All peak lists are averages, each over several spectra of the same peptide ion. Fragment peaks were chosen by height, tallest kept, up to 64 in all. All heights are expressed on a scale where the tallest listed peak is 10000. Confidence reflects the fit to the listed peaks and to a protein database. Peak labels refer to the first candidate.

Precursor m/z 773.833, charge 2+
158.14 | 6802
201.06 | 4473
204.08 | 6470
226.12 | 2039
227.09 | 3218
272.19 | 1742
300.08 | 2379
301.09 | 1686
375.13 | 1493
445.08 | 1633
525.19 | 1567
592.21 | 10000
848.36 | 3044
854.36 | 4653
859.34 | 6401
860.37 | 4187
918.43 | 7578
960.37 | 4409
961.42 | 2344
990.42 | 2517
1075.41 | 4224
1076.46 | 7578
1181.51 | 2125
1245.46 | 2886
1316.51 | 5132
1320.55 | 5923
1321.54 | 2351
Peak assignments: y2 (204.08), y6 (592.21), y8 (854.36), y11 (1245.46), y12 (1316.51)
Likeliest peptide: MVAEDM(+15.99)YVMAADGK
Probability correct: 85%
Modified residues: oxidation on M6
Calculated mass: 1545.6513 Da
Matched intensity: 27%
Source protein: Probable bifunctional methylthioribulose-1-phosphate dehydratase/enolase-phosphatase E1 (B4G0F3)
Position in protein: 81-94
Taxon: Zea mays
Stretches of unproven order: M1-V2, E4-M6, Y7-V8, M9-D12, G13-K14

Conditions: The sample derives from Zea mays. How were the ions fragmented? By HCD. Fragments were measured at unit resolution, so match them within 0.5 m/z.